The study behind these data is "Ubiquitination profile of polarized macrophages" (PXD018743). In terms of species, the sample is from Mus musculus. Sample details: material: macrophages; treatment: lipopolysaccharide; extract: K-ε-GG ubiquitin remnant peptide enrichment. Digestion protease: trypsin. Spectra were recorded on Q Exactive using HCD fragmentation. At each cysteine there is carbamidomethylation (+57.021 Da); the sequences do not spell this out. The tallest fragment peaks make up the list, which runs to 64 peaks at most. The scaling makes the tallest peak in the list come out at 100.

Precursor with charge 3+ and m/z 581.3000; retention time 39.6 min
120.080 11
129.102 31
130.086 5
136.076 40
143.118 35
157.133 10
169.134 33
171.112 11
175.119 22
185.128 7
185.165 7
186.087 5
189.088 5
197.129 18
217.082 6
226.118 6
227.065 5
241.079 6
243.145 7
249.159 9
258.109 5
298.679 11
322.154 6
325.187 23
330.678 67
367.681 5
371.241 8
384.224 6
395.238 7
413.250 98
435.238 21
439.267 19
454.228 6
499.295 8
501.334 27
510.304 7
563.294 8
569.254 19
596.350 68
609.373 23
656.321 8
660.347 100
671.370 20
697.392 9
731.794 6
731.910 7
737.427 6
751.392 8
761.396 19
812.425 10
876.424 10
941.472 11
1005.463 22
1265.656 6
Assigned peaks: a2 at 143.118; internal PV-CO at 169.134; b2 at 171.112; y1 at 175.119; internal DT-CO at 189.088; internal PV at 197.129; internal DT at 217.082; internal PQ at 226.118; internal QE at 258.109; y5-CH4SO++ at 298.679; y2 at 322.154; internal PVQ at 325.187; y5++ at 330.678; y3-CH4SO at 371.241; b3-H2O at 395.238; b3 at 413.250; y3 at 435.238; internal K[GG]PV at 439.267; internal PVQE at 454.228; y4-CH4SO at 499.295; b4 at 510.304; y4 at 563.294; internal PVQED at 569.254; y5-CH4SO at 596.350; b5 at 609.373; y11-H2O++ at 656.321; y5 at 660.347; b6 at 737.427; y6 at 761.396; y7-CH4SO at 812.425; y7 at 876.424; y8-CH4SO at 941.472; y8 at 1005.463
Proposed sequence: GLK[GG]PVQEDTPQLM[Oxidation]R
Probability: 0.99
Formula: C73H124N22O25S
Calculated mass: 1740.8829 Da
Error: -2.7 ppm
Matched intensity: 75%
Source protein: Ras association domain-containing protein 2 (Rassf2, Q8BMS9)
Residues: 129-142
Measured neutral mass: 1740.878 Da
Stretches of unproven order: G1-L2